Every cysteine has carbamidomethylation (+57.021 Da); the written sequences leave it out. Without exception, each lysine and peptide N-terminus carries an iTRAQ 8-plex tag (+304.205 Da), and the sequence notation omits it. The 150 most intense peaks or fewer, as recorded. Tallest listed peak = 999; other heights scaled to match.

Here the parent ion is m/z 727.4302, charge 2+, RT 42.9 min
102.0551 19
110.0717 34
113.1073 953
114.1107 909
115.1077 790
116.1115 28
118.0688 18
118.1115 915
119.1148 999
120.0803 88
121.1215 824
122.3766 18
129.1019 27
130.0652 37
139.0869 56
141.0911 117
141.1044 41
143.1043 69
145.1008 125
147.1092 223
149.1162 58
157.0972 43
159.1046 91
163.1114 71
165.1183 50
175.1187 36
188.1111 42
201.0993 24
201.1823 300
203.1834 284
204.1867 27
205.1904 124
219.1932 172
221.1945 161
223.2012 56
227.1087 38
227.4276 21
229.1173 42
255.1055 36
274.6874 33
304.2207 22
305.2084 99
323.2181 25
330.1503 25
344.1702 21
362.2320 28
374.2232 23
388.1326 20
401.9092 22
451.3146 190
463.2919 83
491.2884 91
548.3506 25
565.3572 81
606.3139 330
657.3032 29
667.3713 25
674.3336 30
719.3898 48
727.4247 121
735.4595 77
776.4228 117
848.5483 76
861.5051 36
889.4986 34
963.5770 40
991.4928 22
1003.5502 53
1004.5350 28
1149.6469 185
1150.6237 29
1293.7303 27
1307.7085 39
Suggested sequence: WDLGLNK
Probability correct: 0.99
Runners-up: none
Modifications: only the fixed ones
Chemical formula: C53[13C]14H108N16[15N]2O17
Theoretical neutral mass: 1452.8550 Da
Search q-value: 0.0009
Residues whose order the peaks leave open: none
Peak assignments:
451.31  y1 +K
565.36  y2 +N
735.46  y4 +GL
848.55  y5 +L
963.58  y6 +D
491.29  b1 +W
606.31  b2 +D
719.39  b3 +L
776.42  b4 +G
889.50  b5 +L
1003.55  b6 +N
463.29  a1
861.51  a5
727.42  precursor(2+)
305.21  tag ion
113.11  reporter ion
114.11  reporter ion
115.11  reporter ion
116.11  reporter ion
118.11  reporter ion
119.11  reporter ion
121.12  reporter ion

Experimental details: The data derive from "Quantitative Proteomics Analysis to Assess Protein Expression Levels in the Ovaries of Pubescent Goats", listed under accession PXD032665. Sample source (organism): Capra hircus. Enzymatic digestion was performed using trypsin. Acquisition instrument: Q Exactive HF.